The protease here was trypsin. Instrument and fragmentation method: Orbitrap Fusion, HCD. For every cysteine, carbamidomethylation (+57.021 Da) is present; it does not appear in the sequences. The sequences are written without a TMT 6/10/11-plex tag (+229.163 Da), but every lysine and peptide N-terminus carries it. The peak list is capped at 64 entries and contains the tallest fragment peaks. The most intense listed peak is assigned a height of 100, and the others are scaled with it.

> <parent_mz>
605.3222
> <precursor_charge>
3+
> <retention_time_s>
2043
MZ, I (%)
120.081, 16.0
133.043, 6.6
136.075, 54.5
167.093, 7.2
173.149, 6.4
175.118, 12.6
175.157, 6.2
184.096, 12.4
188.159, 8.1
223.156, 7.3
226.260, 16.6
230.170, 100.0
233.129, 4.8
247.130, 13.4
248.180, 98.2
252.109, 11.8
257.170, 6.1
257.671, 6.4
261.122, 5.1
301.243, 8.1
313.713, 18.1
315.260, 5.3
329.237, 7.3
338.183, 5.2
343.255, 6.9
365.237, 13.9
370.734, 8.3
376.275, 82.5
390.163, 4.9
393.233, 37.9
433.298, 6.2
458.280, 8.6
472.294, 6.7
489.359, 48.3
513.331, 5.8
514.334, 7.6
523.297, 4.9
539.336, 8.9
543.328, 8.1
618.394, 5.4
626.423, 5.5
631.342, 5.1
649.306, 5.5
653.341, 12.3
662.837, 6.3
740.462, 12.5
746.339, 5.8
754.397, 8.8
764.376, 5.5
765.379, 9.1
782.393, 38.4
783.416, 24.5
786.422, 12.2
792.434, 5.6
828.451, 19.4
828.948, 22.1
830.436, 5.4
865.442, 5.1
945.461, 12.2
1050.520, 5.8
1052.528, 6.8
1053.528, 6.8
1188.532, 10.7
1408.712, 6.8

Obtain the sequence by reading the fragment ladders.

Neutral mass 1812.945 Da (precursor m/z 605.3222, 3+).

Reading the y ions from the C-terminus, with water plus a proton (19.018) as the start:
y1 376.275: +357.257 = K(+229.16)
y2 489.359: +113.084 = L/I
y3 626.423: +137.064 = H
y 740.462: +114.039 = tentatively N, or G + G
Final y -> MH+: 1073.49 = a gap (residues unknown)

Here is the b series, read from the N-terminus and starting from a proton (1.007):
b1 393.233: +392.226 = Y with the terminal +229.16
b3 653.341: +260.108 = a gap that may be L/I + M(+15.99), or P + Y (this step gives no order)
b4 782.393: +129.052 = E
b5 945.461: +163.068 = Y
b 1188.532: +243.071 = a gap that may be D + Q, or E + N (this step gives no order)
Delta (MH+ - H2O - last b): 607.41 = a gap (residues unknown)

Joining the ladders at b 945.461 and y 740.462: 129.04 = E

That gives Y[260.108]EYE[114.039]HLK; these steps do not settle the rest. L stands for leucine or isoleucine, which have the same mass.

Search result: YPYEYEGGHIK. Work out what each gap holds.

Gap 260.108 -> PY (260.116)
Gap 114.039 -> GG (114.043)
Its calculated mass is 1812.945 Da, and the precursor gives 1812.945.

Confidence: secure
Annotation:
- y1, 376.275
- y2, 489.359
- y3, 626.423
- y3++, 313.713
- y5, 740.462
- y5++, 370.734
- y9++, 662.837
- b1, 393.233
- b3, 653.341
- b4, 782.393
- b5, 945.461
- b8, 1188.532
- b4-H2O, 764.376
- a1, 365.237
- a4, 754.397
- internal-GGH, 252.109
- internal-PYE, 390.163
- imm(Y), 136.075
- whole tag, 230.170